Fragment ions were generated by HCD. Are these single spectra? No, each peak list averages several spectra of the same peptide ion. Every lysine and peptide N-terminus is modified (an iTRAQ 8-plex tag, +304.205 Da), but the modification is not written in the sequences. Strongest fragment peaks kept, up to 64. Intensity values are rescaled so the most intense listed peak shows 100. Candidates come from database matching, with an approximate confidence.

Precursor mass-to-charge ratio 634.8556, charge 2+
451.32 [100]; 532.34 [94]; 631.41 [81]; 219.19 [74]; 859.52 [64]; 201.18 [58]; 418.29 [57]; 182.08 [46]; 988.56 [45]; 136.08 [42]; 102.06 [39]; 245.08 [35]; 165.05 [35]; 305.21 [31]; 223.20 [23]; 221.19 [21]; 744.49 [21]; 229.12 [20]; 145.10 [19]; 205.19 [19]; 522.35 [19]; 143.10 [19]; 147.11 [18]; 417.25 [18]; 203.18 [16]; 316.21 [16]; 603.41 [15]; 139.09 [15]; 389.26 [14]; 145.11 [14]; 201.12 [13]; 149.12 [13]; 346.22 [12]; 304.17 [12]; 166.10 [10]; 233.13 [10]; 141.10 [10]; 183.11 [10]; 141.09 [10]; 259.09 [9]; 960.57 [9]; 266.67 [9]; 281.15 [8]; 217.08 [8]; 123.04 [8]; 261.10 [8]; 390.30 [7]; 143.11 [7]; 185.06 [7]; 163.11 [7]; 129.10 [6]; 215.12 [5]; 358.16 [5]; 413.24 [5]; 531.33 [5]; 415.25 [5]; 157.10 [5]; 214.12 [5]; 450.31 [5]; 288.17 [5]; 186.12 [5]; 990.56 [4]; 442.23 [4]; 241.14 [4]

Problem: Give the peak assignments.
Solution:
532.34 → b2
631.41 → b3
859.52 → b5
418.29 → b1
182.08 → y1
988.56 → b6
136.08 → imm. Y
102.06 → imm. E
305.21 → whole tag
744.49 → b4
603.41 → a3
960.57 → a6
281.15 → y2
390.30 → a1
358.16 → int(LDE)
442.23 → int(NVLD)

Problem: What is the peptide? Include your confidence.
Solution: INVLDEVY
Reliability: confident, 99%

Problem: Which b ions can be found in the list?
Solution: b1, b2, b3, b4, b5 and b6.

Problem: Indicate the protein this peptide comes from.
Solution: HTH-type transcriptional regulator HdfR (hdfR, P0A8R9), residues 272 to 279.

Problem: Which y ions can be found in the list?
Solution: y1 and y2.

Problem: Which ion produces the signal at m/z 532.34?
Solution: m/z 532.34 is assigned as b2, that is, the first 2 residues (IN), charge 1+.